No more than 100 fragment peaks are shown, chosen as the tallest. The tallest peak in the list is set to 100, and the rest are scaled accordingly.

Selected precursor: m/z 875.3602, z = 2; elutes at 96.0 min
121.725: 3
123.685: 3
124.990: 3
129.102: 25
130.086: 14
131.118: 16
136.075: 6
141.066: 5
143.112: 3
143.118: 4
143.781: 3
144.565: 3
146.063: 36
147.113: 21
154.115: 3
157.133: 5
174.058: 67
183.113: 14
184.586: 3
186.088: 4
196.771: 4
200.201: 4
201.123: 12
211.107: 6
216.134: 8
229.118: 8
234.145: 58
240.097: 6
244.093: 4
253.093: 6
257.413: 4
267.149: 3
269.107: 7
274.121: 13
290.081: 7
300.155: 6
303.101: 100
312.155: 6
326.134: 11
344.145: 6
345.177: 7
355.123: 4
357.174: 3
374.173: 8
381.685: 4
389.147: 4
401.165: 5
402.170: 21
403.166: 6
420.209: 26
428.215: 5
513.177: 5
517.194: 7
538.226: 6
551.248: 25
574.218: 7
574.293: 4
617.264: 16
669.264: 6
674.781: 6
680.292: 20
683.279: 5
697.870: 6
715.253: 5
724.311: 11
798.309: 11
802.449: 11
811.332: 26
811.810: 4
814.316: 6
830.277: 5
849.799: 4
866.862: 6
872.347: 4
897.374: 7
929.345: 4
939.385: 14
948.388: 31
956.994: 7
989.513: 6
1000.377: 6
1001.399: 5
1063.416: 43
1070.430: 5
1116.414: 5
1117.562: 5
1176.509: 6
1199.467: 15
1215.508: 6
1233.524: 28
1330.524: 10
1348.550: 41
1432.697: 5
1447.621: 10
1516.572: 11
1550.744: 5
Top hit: [+42.0106]-MEVDGIDHMEMGESK (firm, 99%)
Mods: acetylation on the N-terminus
Molecular formula: C70H112N18O28S3
Cleavages seen: 13 of 14
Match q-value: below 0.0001
Residues the ladder does not order: G12-E13
Explained peaks: y1-H2O+ = 129.102 | y1-NH3+ = 130.086 | a1+ = 146.063 | y1+ = 147.113 | b1+ = 174.058 | int(EV-CO) = 201.123 | int(EV-H2O) = 211.107 | y2-H2O+ = 216.134 | int(EV) = 229.118 | y2+ = 234.145 | int(DH) = 253.093 | int(HM) = 269.107 | b2+ = 303.101 | int(EVD-H2O) = 326.134 | int(EVD) = 344.145 | y3-H2O+ = 345.177 | a3+ = 374.173 | int(EVDG) = 401.165 | b3+ = 402.170 | y4+ = 420.209 | int(DHME) = 513.177 | b4+ = 517.194 | y5+ = 551.248 | b5+ = 574.218 | y11++ = 617.264 | y12++ = 674.781 | y6+ = 680.292 | y13++ = 724.311 | y7+ = 811.332 | b8+ = 939.385 | y8+ = 948.388 | y9+ = 1063.416 | b9+ = 1070.430 | y10+ = 1176.509 | b10+ = 1199.467 | y11-H2O+ = 1215.508 | y11+ = 1233.524 | b11+ = 1330.524 | y12+ = 1348.550 | y13+ = 1447.621 | b13+ = 1516.572

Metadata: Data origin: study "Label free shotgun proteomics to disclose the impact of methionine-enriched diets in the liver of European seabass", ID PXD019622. Biological source: Dicentrarchus labrax. Sample details: material: liver; time: 85 days of feeding. The protease here was trypsin. Acquisition instrument: Q Exactive.